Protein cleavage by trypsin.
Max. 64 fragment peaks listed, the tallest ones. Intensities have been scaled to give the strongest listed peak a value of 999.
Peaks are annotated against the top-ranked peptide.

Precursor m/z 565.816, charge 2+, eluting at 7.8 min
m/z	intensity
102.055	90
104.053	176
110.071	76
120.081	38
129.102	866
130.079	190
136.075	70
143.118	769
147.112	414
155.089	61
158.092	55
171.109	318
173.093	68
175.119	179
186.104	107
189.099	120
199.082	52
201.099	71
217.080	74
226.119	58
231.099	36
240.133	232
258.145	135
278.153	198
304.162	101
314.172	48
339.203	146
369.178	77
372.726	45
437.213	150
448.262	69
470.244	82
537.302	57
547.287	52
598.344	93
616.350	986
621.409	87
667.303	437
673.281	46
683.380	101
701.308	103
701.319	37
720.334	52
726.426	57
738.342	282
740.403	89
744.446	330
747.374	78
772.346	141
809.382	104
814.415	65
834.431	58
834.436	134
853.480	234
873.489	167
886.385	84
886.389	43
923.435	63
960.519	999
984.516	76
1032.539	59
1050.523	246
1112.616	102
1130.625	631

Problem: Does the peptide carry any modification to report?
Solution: Modifications to report: none.

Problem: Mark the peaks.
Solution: [(147.112, "y1 +K"), (278.153, "y2 +M"), (448.262, "y4 +GL"), (616.350, "y6 +PA"), (744.446, "y7 +K"), (372.726, "y7^2+"), (873.489, "y8 +E"), (960.519, "y9 +S"), (537.302, "y10^2+ +L"), (258.145, "b3 +GLS"), (683.380, "b7"), (853.480, "b9 +GL"), (984.516, "b10 +M"), (129.102, "y1-H2O"), (240.133, "b3-H2O"), (369.178, "b4-H2O"), (143.118, "a2"), (1130.625, "precursor"), (217.080, "int(SE)"), (226.119, "int(PAG)"), (339.203, "int(PAGL)"), (470.244, "int(PAGLM)"), (102.055, "Imm-E"), (104.053, "Imm-M")]

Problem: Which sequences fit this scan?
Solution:
1. GLSEKPAGLMK (confidence 0.99)
Probably co-isolated: VGKGDDEANAATEFDR [z=3] - y1 175.119, y3 437.213, y5 667.303, b7 701.308, y6 738.342, b8 772.346, y7 809.382, b9 886.389